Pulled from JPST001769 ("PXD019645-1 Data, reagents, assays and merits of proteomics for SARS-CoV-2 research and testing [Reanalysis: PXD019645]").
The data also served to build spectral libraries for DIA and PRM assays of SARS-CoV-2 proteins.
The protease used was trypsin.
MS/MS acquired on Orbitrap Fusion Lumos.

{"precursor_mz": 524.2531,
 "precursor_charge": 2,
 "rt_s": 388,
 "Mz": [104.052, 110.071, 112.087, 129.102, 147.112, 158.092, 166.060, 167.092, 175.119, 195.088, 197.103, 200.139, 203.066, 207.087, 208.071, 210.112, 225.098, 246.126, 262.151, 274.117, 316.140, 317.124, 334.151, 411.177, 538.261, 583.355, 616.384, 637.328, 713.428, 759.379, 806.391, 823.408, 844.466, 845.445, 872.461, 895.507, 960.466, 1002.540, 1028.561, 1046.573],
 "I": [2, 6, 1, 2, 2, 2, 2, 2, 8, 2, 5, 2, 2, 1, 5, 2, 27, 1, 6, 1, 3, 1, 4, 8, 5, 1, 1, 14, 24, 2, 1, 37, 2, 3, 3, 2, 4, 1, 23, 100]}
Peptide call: SHWVFESR (confidence 99%)
Formula: C48H66N14O13
Theoretical neutral mass: 1046.4934 Da
Intensity explained: 39%
Cleavages seen: 6 of 7
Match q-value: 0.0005
Fragment annotation: 175.119 y(1) | 262.151 y(2) | 538.261 y(4) | 637.328 y(5) | 823.408 y(6) | 960.466 y(7) | 225.098 b(2) | 411.177 b(3) | 158.092 y(1)-NH3 | 207.087 b(2)-H2O | 197.103 a(2) | 110.071 Imm-H | 112.087 Imm-R-NH3